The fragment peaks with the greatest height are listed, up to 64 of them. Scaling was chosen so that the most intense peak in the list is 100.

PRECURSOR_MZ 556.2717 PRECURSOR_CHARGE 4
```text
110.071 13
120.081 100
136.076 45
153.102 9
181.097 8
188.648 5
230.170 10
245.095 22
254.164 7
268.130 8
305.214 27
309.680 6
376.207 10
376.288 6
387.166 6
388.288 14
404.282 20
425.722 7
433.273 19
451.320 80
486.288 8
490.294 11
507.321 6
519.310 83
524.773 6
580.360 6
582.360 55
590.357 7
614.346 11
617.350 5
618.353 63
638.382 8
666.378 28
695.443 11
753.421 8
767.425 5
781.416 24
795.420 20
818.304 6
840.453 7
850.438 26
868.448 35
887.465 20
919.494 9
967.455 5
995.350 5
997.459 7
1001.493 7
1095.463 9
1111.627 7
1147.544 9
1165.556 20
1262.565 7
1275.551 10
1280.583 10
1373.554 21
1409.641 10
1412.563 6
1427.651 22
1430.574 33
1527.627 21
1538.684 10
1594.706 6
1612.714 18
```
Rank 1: [TMTpro]-VDFEFDYDGPLMK[TMTpro], carrying a calcium ion in place of two protons (+37.947 Da) at an undetermined site
Reliability: probable, 90%
Precursor neutral mass: 2221.058 Da
Identified fragments:
Imm-F 120.081
Imm-Y 136.076
cleaved tag 305.214
a1 376.288
b1 404.282
y1 451.320
b2 519.310
y2 582.360
a3 638.382
b3 666.378
y3 695.443
a4 767.425
b4 795.420
y7-H2O 1147.544
y7 1165.556
y8-H2O 1262.565
y8 1280.583
b8 1373.554
y9-H2O 1409.641
b9-H2O 1412.563
y9 1427.651
b9 1430.574
b10 1527.627
y10-H2O 1538.684

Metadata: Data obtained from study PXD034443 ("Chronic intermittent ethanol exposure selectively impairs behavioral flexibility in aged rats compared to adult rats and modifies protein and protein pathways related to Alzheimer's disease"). The biological material was derived from Rattus norvegicus. The sample: material: hippocampus; time: young adult (8 weeks old at start); tmt mix: ethanol gavage and water gavage rats; fraction: 24. Proteolysis was carried out with trypsin. Instrument for these spectra: Q Exactive HF.